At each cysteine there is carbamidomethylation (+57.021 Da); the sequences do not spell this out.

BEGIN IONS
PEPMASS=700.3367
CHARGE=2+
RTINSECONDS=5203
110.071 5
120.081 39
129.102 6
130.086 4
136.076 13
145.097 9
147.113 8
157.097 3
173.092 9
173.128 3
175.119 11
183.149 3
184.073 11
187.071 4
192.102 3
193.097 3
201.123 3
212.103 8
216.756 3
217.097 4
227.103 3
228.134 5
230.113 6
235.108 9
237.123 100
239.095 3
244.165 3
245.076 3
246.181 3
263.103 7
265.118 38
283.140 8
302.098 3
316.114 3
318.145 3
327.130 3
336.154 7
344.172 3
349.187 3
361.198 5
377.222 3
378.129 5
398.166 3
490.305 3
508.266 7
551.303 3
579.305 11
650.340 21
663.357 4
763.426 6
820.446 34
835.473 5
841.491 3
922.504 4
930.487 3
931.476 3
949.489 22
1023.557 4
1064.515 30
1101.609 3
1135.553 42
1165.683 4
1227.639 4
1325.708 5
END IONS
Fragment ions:
- Imm-F, 120.081
- Imm-Y, 136.076
- y1, 175.119
- AD internal, 187.071
- YA internal, 235.108
- a2, 237.123
- DE internal, 245.076
- b2, 265.118
- DEG internal, 302.098
- ADE internal, 316.114
- b3-H2O, 318.145
- b3, 336.154
- y2-NH3, 344.172
- y2, 361.198
- y3, 508.266
- y4, 579.305
- y5, 650.340
- y6, 763.426
- y7, 820.446
- y8-H2O, 931.476
- y8, 949.489
- y9, 1064.515
- y10, 1135.553
Sequence: TYADEGLAAFWR (0.99)
Modified residues: none
Calculated mass: 1398.6568 Da
Error: +1.5 ppm
Intensity explained: 69%
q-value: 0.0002
Source protein: ADP/ATP translocase (A0A0F7SX68)
Protein's organism: Phaffia rhodozyma
Precursor neutral mass: 1398.659 Da
Residues whose order the peaks leave open: T1-Y2

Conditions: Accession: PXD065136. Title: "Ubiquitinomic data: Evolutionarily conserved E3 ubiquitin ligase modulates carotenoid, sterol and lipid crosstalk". Organism of origin: Phaffia rhodozyma. Sample details: strain: CBS 6938; genotype: wild type; material: cells; time: 12 h culture; extract: K-ε-GG ubiquitin remnant peptide enrichment. Protease used: trypsin. Instrument and fragmentation method: Q Exactive HF-X, HCD.